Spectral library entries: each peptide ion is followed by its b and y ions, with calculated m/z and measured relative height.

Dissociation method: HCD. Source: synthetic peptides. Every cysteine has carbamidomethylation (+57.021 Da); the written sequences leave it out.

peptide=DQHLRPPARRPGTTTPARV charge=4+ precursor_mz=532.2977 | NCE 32
118.086	2	y1
221.642	2	y4^2
244.093	5	b2
325.672	2	b5^2
381.152	4	b3
442.277	7	y4
492.951	9	y14^3
494.939	2	b13^3
528.301	100	y10^2
543.325	3	y5
544.985	5	y15^3
562.305	6	b15^3
582.680	10	y16^3
618.334	5	b17^3
628.366	16	y17^3
644.373	2	y6
650.337	2	b5

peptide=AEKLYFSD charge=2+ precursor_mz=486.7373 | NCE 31
134.045	66	y1
201.087	28	b2
221.077	100	y2
329.182	9	b3
368.145	9	y3
442.266	23	b4
605.329	28	b5
752.398	20	b6
772.388	36	y6
901.430	7	y7

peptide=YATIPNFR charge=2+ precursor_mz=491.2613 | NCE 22
235.108	28	b2
267.145	5	y4^2
336.155	20	b3
374.211	1	y6^2
449.239	5	b4
533.283	100	y4
646.367	12	y5
747.415	54	y6
818.452	9	y7

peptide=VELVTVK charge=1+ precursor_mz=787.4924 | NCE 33
147.113	30	y1
229.118	84	b2
246.181	16	y2
342.202	100	b3
347.229	77	y3
441.271	19	b4
446.297	26	y4
542.318	25	b5
559.381	24	y5
641.387	5	b6
688.424	5	y6

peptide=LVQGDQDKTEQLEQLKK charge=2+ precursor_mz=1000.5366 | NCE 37
147.113	36	y1
213.160	60	b2
275.208	100	y2
341.218	28	b3
388.292	31	y3
513.267	11	b5
516.350	32	y4
621.802	12	b11^2
641.325	7	b6
645.393	25	y5
758.477	25	y6
830.431	13	y14^2
943.995	7	y16^2
985.495	13	b9
1015.578	19	y8
1114.537	18	b10
1116.626	40	y9
1242.596	16	b11
1244.721	26	y10
1355.680	7	b12
1359.748	14	y11
1659.855	14	y14

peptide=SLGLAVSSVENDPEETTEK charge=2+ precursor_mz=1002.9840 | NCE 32
147.113	3	y1
201.123	12	b2
258.145	49	b3
276.155	3	y2
371.229	12	b4
377.203	8	y3
442.266	21	b5
478.251	16	y4
541.334	5	b6
607.293	12	y5
736.336	2	y6
833.389	100	y7
948.416	13	y8
1062.459	19	y9
1191.501	31	y10
1290.570	18	y11
1377.602	26	y12
1464.634	64	y13
1563.702	22	y14
1634.739	14	y15

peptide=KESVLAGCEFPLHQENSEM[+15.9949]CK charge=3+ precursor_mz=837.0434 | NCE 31
147.113	29	y1
258.145	61	b2
307.143	75	y2
345.177	22	b3
444.245	41	b4
454.179	41	y3
557.329	33	b5
583.221	8	y4
589.732	67	y9^2
609.795	4	b11^2
628.366	47	b6
670.253	24	y5
685.388	16	b7
694.800	76	y11^2
734.866	22	b13^2
768.334	45	y12^2
784.296	26	y6
798.896	16	b14^2
845.419	8	b8
863.417	14	b15^2
912.871	6	y14^2
913.339	63	y7
920.438	18	b16^2
941.382	88	y15^2
974.461	55	b9
976.900	100	y16^2
1028.476	14	b18^2
1033.442	88	y17^2
1041.398	57	y8
1082.977	18	y18^2
1121.530	43	b10
1126.493	53	y19^2
1178.457	43	y9
1191.014	41	y20^2
1331.666	35	b12
1388.593	45	y11
1535.662	6	y12

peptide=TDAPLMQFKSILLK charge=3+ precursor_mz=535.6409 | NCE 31
147.113	16	y1
217.082	83	b2
260.197	14	y2
288.119	11	b3
373.281	5	y3
486.365	3	y4
554.333	19	y9^2
573.397	8	y5
610.875	21	y10^2
659.402	100	y11^2
694.920	45	y12^2
701.492	8	y6
752.434	11	y13^2
848.560	12	y7
976.619	14	y8
1107.659	20	y9
1220.744	6	y10

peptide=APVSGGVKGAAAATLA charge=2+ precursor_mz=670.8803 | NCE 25
169.097	17	b2
203.139	4	y2
268.166	31	b3
355.198	11	b4
375.224	9	y4
412.219	7	b5
446.261	2	y5
448.253	4	b11^2
469.241	5	b6
483.772	15	b12^2
519.291	6	b13^2
568.309	33	b7
569.814	19	b14^2
626.356	100	b15^2
635.362	12	y15^2
696.404	8	b8
753.425	5	b9
773.452	4	y9
824.462	13	b10
895.500	21	b11
929.541	4	y11
966.537	30	b12
986.563	8	y12
1073.595	18	y13
1138.621	5	b14
1172.663	6	y14

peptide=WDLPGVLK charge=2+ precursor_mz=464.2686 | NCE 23
147.113	11	y1
257.173	2	y5^2
260.197	11	y2
302.114	61	b2
313.715	2	y6^2
415.198	14	b3
416.287	5	y4
513.340	100	y5
626.424	85	y6
668.340	2	b6
741.451	97	y7
781.424	2	b7

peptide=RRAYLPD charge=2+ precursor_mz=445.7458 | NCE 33
231.098	100	y2
274.159	18	b4^2
313.210	1	b2
330.701	20	b5^2
344.182	4	y3
379.227	18	b6^2
384.247	1	b3
547.310	5	b4
660.394	11	b5
734.383	2	y6

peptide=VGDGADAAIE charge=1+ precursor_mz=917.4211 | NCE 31
261.145	19	y2
272.124	7	b3
329.146	31	b4
400.183	28	b5
515.210	53	b6
586.247	49	b7
657.284	100	b8
761.331	4	y8
770.368	29	b9
818.353	8	y9

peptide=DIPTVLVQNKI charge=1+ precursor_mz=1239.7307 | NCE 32
260.197	18	y2
374.240	32	y3
427.219	33	b4
502.298	70	y4
526.287	86	b5
601.367	65	y5
639.371	100	b6
714.451	42	y6
738.440	39	b7
813.519	21	y7
1011.620	65	y9

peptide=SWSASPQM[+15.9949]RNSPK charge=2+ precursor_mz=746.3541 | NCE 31
147.113	18	y1
244.166	82	y2
274.119	91	b2
361.151	27	b3
487.248	36	y8^2
566.282	45	y10^2
609.798	100	y11^2
973.488	91	y8
1060.520	55	y9
1131.557	36	y10
1218.590	45	y11
1248.543	27	b11